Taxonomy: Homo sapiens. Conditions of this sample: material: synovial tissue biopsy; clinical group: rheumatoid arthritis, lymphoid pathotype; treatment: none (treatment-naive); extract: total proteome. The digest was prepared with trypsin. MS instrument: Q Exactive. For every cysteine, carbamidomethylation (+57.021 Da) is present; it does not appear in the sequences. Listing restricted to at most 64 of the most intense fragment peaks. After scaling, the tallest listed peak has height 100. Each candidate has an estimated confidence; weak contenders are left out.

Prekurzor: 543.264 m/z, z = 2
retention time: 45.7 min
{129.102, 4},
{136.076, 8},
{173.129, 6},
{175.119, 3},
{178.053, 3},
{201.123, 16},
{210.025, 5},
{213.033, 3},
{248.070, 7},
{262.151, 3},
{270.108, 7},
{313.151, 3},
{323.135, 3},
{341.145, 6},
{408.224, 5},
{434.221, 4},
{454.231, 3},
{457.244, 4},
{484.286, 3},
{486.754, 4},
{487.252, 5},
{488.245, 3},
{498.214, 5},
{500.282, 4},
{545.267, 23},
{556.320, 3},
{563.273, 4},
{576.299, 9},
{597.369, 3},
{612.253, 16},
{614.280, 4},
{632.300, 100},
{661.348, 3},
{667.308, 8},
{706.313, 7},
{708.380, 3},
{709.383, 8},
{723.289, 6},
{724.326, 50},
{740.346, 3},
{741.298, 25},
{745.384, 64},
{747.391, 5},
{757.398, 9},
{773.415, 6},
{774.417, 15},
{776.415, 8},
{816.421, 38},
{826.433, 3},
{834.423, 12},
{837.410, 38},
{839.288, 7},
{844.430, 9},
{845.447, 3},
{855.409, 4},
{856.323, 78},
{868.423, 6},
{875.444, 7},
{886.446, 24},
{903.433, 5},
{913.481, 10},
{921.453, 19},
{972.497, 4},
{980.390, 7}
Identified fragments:
y1 175.119
y2 262.151
b3 270.108
a4 313.151
b4-18 323.135
b4 341.145
b5 454.231
y9^2+ 457.244
y4 488.245
y5 545.267
y6 632.300
y7 745.384
y8 816.421
y9 913.481
ID: DGPALSGPQ(+0.98)SR (prob. 95%)
Elemental formula: C44H72N14O18 | Monoisotopic mass: 1084.5149 Da | Bond coverage: 8 of 10 | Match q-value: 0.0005 | Precursor neutral mass: 1084.513 Da | Stretches of unproven order: D1-G2, P8-Q9